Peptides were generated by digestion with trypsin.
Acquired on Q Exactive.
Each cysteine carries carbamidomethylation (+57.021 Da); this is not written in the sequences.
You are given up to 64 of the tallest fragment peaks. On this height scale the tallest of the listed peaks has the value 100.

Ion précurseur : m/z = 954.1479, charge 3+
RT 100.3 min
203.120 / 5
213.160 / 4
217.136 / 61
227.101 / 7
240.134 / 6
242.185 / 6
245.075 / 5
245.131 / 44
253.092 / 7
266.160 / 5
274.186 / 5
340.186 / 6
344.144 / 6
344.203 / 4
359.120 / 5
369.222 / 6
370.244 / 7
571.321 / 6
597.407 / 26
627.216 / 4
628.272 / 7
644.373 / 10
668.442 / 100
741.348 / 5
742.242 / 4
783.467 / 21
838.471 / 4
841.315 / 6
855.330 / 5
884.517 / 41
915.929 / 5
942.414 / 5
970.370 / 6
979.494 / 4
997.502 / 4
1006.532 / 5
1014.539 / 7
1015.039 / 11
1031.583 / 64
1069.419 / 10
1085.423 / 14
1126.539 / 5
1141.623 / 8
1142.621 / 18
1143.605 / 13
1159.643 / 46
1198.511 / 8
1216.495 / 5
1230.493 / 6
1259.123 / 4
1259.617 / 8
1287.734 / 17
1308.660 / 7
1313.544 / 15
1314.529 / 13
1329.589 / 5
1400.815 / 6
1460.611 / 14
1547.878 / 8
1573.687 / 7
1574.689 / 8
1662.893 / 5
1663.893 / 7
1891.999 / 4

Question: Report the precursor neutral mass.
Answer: M = (m/z − 1.00728) × 3 = 2859.422 Da.

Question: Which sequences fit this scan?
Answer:
1) IMVDENMHDIDFLKQFTDAPILVR (99%)

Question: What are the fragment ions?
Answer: 213.160 int. LV, 217.136 a2+, 242.185 int. LK, 245.075 int. DE, 245.131 b2+, 253.092 int. HD, 274.186 y2+, 344.144 int. VDE, 344.203 b3+, 359.120 int. DEN, 370.244 y3-NH3+, 571.321 y10-H2O++, 597.407 y5+, 644.373 y11++, 668.442 y6+, 783.467 y7+, 884.517 y8+, 1014.539 y17++, 1015.039 y17++ iso1, 1031.583 y9+, 1085.423 b9+, 1141.623 y10-H2O+, 1142.621 y10-NH3+, 1159.643 y10+, 1198.511 b10+, 1259.123 y21++, 1259.617 y21++ iso1, 1287.734 y11+, 1308.660 y22++, 1313.544 b11+, 1400.815 y12+, 1460.611 b12+, 1547.878 y13+, 1573.687 b13+, 1574.689 b13+ iso1, 1662.893 y14+, 1663.893 y14+ iso1

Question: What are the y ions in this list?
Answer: y2, y5, y6, y7, y8, y9, y10, y11, y12, y13, y14, y17, y21 and y22.

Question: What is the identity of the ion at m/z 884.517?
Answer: m/z: 884.517 | Ion: y8+ | Description: the last 8 residues (TDAPILVR), charge 1+

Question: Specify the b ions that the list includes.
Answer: b2, b3, b9, b10, b11, b12 and b13.